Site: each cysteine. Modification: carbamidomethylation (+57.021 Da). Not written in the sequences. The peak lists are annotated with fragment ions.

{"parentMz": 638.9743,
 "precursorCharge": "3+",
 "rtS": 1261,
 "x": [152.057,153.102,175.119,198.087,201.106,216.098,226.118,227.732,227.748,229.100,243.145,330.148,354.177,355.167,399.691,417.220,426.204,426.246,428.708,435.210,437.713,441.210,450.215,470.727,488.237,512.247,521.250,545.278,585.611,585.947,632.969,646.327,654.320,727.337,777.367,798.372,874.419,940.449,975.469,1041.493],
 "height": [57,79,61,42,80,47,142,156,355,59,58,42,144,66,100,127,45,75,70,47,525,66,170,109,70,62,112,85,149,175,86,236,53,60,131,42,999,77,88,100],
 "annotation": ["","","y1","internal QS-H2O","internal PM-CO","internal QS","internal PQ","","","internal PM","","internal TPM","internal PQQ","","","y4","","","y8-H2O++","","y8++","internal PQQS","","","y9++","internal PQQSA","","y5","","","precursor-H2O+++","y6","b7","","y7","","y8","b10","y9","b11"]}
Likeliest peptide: AAPQQSASQATPMTQGQGR [90%]
Modified residues: none | Molecular formula: C76H127N27O29S | Matched intensity: 65% | Backbone bonds with an ion: 8 of 18 | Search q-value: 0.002 | Order taken from the database: A1-A7, S8-A10, G16-G18

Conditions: Enzymatic digestion was performed using trypsin. Note that fragmentation was by HCD.